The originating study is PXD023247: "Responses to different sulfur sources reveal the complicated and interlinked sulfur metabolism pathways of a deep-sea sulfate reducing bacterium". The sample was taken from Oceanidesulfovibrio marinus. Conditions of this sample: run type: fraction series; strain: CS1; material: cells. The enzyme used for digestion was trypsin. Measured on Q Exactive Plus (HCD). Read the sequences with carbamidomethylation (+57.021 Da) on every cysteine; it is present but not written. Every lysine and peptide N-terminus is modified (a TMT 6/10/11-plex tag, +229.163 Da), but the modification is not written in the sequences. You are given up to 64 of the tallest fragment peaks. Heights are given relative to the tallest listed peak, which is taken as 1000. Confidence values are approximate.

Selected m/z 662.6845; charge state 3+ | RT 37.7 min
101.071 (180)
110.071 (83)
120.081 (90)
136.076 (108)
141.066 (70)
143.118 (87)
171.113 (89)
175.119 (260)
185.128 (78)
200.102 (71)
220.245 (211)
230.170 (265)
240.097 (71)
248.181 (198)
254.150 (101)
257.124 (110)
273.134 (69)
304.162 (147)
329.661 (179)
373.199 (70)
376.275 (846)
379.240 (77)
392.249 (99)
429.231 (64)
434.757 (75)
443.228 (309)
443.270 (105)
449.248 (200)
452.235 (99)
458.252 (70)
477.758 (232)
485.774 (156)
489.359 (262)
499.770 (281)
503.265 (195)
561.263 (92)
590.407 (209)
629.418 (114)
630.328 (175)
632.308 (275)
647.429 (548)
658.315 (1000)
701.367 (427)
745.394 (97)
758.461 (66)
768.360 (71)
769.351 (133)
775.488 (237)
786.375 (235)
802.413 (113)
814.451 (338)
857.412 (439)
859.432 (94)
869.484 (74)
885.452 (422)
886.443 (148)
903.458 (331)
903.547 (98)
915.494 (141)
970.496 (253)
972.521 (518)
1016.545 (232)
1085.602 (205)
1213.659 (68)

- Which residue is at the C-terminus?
  The residue is arginine (R).

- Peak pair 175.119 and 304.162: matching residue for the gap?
  For a gap of 129.043, the match is glutamate (E), with residue mass 129.043.

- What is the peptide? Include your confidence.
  {"ASN[Deamidated]ELGTILAQPAGEER": 0.98}

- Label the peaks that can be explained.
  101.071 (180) Imm-Q
110.071 (83) unassigned
120.081 (90) unassigned
136.076 (108) unassigned
141.066 (70) unassigned
143.118 (87) unassigned
171.113 (89) unassigned
175.119 (260) y1
185.128 (78) unassigned
200.102 (71) unassigned
220.245 (211) unassigned
230.170 (265) whole tag
240.097 (71) unassigned
248.181 (198) unassigned
254.150 (101) unassigned
257.124 (110) unassigned
273.134 (69) unassigned
304.162 (147) y2
329.661 (179) y6++
373.199 (70) unassigned
376.275 (846) unassigned
379.240 (77) unassigned
392.249 (99) unassigned
429.231 (64) unassigned
434.757 (75) unassigned
443.228 (309) unassigned
443.270 (105) unassigned
449.248 (200) unassigned
452.235 (99) unassigned
458.252 (70) unassigned
477.758 (232) unassigned
485.774 (156) unassigned
489.359 (262) unassigned
499.770 (281) unassigned
503.265 (195) b3
561.263 (92) y5
590.407 (209) unassigned
629.418 (114) unassigned
630.328 (175) unassigned
632.308 (275) b4
647.429 (548) unassigned
658.315 (1000) y6
701.367 (427) unassigned
745.394 (97) b5
758.461 (66) unassigned
768.360 (71) y7-H2O
769.351 (133) y7-NH3
775.488 (237) unassigned
786.375 (235) y7
802.413 (113) b6
814.451 (338) unassigned
857.412 (439) y8
859.432 (94) unassigned
869.484 (74) unassigned
885.452 (422) b7-H2O
886.443 (148) b7-NH3
903.458 (331) b7
903.547 (98) unassigned
915.494 (141) unassigned
970.496 (253) y9
972.521 (518) unassigned
1016.545 (232) b8
1085.602 (205) unassigned
1213.659 (68) unassigned

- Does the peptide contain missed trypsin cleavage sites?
  No missed sites.

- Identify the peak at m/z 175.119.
  The ion y1 accounts for m/z 175.119: the last residue (R), charge 1+.

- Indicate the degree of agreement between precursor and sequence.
  The computed m/z is 662.6829; the error is therefore +2.4 ppm.